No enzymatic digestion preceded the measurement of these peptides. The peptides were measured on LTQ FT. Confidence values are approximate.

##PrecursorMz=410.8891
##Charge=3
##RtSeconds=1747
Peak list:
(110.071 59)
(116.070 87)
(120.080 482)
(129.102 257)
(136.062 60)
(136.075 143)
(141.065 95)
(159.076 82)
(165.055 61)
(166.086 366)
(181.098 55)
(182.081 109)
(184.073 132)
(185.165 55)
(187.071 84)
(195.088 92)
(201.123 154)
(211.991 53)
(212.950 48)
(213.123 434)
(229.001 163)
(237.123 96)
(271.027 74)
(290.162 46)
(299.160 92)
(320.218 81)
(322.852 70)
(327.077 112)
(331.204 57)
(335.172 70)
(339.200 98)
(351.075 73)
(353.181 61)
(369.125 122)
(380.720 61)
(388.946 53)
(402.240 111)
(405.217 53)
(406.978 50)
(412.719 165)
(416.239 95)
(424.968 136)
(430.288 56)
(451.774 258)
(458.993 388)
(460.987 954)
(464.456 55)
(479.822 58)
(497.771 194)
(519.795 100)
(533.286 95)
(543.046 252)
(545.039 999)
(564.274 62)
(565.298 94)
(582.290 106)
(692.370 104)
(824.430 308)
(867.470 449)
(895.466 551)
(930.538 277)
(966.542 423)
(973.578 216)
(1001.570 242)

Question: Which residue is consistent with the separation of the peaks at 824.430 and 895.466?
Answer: A difference of 71.036 is observed; it matches alanine (A), residue mass 71.037.

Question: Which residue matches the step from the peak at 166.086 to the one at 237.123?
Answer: Subtraction gives 71.037, which matches the residue mass of alanine (A) (71.037).

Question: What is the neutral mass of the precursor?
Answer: By the relation M = (m/z − 1.00728) × 3, M is 1229.645 Da.

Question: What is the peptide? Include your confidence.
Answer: RLRNHM(+15.99)AVAF
Reliability: 99%

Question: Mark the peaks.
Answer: 166.09 [y1], 237.12 [y2], 339.20 [b5²⁺], 824.43 [b6], 412.72 [b6²⁺], 895.47 [b7], 497.77 [b8²⁺], 533.29 [b9²⁺], 930.54 [b8-CH4SO], 1001.57 [b9-CH4SO], 867.47 [a7], 405.22 [p-NH3³⁺], 110.07 [immonium H], 120.08 [immonium F]

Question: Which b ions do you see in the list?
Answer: b5, b6, b7, b8 and b9.

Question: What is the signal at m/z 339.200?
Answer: m/z 339.200 is identified as b5²⁺, representing the first 5 residues (RLRNH), charge 2+.

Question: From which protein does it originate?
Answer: Cytochrome c oxidase subunit 6C (COX6C, P09669), residues 18 to 27.

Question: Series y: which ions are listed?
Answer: y1 and y2.